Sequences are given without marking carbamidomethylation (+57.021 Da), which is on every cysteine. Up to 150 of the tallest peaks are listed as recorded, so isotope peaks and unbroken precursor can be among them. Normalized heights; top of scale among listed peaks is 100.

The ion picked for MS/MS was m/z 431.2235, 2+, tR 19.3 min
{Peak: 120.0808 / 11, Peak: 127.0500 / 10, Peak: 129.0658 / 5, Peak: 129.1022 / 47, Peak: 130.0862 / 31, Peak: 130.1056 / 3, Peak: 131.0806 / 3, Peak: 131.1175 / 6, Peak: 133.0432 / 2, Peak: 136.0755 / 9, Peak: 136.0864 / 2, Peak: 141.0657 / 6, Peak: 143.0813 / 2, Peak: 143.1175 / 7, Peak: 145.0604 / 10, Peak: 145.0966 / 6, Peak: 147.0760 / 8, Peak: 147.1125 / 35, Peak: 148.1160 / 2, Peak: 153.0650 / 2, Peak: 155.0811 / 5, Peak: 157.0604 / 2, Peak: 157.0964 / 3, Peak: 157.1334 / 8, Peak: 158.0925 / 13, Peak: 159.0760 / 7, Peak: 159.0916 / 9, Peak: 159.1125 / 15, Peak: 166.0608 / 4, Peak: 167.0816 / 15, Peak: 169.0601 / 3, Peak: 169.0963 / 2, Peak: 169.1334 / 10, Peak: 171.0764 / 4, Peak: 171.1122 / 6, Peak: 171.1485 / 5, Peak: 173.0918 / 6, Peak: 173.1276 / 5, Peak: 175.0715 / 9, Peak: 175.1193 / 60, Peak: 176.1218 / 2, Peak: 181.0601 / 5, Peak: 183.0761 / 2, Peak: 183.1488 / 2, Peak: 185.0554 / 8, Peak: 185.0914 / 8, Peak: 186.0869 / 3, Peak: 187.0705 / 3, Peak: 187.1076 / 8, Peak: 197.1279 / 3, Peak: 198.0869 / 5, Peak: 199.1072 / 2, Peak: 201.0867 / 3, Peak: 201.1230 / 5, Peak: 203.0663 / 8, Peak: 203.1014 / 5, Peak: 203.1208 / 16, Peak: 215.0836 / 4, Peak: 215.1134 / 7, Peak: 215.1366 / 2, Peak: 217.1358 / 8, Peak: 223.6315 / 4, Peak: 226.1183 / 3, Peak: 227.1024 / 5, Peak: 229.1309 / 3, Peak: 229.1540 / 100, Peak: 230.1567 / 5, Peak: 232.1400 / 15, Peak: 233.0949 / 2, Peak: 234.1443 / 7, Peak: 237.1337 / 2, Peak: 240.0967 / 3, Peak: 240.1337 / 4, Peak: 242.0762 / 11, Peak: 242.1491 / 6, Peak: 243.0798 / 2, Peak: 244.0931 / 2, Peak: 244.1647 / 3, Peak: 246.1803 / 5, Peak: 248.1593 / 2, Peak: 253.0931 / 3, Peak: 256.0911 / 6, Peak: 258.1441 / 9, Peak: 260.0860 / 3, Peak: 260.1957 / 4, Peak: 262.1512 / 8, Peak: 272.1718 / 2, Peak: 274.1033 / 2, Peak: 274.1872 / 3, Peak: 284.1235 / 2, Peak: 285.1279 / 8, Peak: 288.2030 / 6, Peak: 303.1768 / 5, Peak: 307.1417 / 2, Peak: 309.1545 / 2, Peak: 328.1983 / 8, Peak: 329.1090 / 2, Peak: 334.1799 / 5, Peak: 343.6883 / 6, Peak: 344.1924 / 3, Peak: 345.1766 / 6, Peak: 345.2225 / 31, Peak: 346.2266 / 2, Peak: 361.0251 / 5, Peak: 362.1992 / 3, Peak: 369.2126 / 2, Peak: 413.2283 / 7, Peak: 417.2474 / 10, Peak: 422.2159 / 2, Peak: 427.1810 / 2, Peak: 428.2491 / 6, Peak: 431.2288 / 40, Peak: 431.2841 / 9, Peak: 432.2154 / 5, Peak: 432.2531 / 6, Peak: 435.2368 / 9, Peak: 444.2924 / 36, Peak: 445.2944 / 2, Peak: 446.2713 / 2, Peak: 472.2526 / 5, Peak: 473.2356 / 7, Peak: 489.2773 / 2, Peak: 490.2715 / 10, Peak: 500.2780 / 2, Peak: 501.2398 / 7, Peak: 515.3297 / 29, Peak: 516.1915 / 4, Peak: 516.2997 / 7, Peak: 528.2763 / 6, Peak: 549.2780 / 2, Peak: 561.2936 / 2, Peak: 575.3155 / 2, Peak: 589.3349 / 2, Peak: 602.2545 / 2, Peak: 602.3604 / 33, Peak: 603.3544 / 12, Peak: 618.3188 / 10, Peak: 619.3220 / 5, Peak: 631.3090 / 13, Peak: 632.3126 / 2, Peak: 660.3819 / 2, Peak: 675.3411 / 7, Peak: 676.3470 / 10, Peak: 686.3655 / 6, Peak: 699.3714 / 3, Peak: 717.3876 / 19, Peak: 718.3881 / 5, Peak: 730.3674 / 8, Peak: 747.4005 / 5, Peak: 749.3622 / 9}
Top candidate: GSDSAVLGR - 0.99
Formula: C34H60N12O14; Precursor error: -3.2 ppm; Explained intensity: 27%; Protein: Alpha-ketoglutarate-dependent dioxygenase alkB homolog 7, mitochondrial (Alkbh7, Q9D6Z0); Taxon: Mus musculus; Neutral mass: 860.432 Da; Residues the ladder does not order: G1-S2
Fragment matches: {"175.1193": "y1+", "232.1400": "y2+", "345.2225": "y3+", "444.2924": "y4+", "515.3297": "y5+", "602.3604": "y6+", "717.3876": "y7+", "145.0604": "b2+", "260.0860": "b3+", "158.0925": "y1-NH3+", "215.1134": "y2-NH3+", "328.1983": "y3-NH3+", "699.3714": "y7-H2O+", "127.0500": "b2-H2O+", "242.0762": "b3-H2O+", "329.1090": "b4-H2O+", "422.2159": "precursor-H2O++", "240.1337": "internal SAV-H2O", "256.0911": "internal DSA-H2O", "258.1441": "internal SAV", "274.1033": "internal DSA", "176.1218": "y1+ isotope", "243.0798": "b3-H2O+ isotope", "346.2266": "y3+ isotope", "445.2944": "y4+ isotope", "718.3881": "y7+ isotope"}

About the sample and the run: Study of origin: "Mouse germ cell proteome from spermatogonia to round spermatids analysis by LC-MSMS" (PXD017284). The sample analysed here came from Mus musculus. Protease used: trypsin. Acquisition: HCD on Q Exactive HF.